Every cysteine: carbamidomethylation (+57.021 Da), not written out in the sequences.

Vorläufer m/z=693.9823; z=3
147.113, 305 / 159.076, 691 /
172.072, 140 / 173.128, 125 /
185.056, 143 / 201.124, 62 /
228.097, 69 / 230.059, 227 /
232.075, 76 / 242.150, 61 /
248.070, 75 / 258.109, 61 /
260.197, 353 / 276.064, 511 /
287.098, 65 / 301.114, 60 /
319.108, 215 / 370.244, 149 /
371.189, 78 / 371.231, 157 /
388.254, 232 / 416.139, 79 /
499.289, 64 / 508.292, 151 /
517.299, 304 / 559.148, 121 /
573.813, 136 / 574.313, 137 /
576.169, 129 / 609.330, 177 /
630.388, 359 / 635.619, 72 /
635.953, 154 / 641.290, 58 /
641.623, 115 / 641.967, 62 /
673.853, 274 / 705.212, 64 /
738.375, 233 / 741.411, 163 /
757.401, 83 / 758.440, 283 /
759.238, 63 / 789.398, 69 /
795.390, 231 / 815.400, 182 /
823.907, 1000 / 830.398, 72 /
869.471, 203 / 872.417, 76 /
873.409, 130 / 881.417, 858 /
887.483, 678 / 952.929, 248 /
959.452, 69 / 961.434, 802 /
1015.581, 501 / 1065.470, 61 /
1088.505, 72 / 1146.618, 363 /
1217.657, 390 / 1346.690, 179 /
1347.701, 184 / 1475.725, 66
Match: SACDGNEEAMKEQLEQLK
Match confidence: 99%
Other contenders: n/a
Chemical formula: C83H138N24O34S2 | Calculated mass: 2078.9249 Da | Precursor error: +0.1 ppm | Taxon: Homo sapiens | Neutral mass: 2078.925 Da | Order taken from the database: S1-A2
Fragment annotation: 823.907 -> y14^2 | 881.417 -> y15^2 | 961.434 -> y16^2 | 159.076 -> b2 | 887.483 -> y7 | 276.064 -> internal CD | 1015.581 -> y8 | 1217.657 -> y10 | 1146.618 -> y9 | 630.388 -> y5 | 260.197 -> y2 | 147.113 -> y1 | 517.299 -> y4 | 758.440 -> y6 | 673.853 -> y11^2 | 952.929 -> y16-17^2 | 738.375 -> y12^2 | 388.254 -> y3 | 795.390 -> y13^2 | 319.108 -> b3 | 869.471 -> y7-18 | 1347.701 -> y11 iso1 | 815.400 -> y14-17^2 | 1346.690 -> y11 | 609.330 -> y10^2 | 741.411 -> y6-17 | 371.231 -> y3-17 | 508.292 -> y8^2 | 370.244 -> y3-18 | 172.072 -> internal GN | 574.313 -> y9^2 iso1 | 573.813 -> y9^2 | 641.623 -> y16^3 iso1 | 416.139 -> internal DGNE | 872.417 -> y15-18^2 | 232.075 -> internal AC | 248.070 -> internal CD-28 | 1475.725 -> y12 | 287.098 -> internal DGN | 499.289 -> y4-18 | 258.109 -> internal EQ | 242.150 -> internal QL | 301.114 -> internal GNE | 641.290 -> y16^3

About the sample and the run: The sample was obtained from Homo sapiens. Recorded for this sample: material: omental adipose tissue; method: label-free, Q Exactive. Precursor fragmentation: HCD.